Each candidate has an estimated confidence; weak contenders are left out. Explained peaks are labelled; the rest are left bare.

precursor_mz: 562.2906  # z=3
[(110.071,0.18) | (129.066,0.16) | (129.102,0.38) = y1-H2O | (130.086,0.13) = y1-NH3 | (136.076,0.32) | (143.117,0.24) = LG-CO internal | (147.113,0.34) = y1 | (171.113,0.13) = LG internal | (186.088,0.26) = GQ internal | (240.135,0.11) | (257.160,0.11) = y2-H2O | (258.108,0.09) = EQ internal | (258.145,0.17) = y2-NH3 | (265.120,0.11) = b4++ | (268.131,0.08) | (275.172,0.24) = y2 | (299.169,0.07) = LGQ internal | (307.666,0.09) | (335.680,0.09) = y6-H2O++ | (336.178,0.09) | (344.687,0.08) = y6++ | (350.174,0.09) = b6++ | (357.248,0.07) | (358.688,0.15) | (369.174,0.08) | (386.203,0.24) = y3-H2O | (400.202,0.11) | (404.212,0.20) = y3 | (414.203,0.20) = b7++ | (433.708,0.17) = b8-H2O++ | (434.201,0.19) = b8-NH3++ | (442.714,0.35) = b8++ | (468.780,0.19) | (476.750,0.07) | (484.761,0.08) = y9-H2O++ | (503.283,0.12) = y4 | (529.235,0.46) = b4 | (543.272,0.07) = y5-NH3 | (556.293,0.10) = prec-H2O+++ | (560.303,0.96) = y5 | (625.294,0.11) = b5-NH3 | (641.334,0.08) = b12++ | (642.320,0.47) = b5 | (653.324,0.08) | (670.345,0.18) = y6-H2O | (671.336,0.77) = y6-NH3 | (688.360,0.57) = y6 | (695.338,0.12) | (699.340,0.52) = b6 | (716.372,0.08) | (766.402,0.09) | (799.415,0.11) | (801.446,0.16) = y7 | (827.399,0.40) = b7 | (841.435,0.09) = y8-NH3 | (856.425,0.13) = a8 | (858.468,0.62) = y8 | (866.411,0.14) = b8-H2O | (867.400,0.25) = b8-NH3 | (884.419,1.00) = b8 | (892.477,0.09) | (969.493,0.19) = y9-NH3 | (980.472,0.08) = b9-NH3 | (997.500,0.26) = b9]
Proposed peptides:
1) QRDELGQGLQGVEQK (confidence 99%)
PTMs: none
Formula: C69H117N23O26
Explained intensity: 84%
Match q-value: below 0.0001
Protein: Cytoskeleton-associated protein 4 (Ckap4, Q8BMK4)
Organism: Mus musculus
Neutral mass: 1683.850 Da
Order not fixed by the main ion series: Q1-E4

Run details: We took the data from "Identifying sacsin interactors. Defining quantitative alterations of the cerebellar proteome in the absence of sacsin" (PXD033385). Species in the dataset: Homo sapiens and Mus musculus. Sample details: strain: C57BL/6; material: cerebellum; genotype: wild type; extract: whole tissue lysate (8 M urea); method: Orbitrap Exploris 480. Enzyme used for proteolysis: trypsin. Method used for fragmentation: HCD.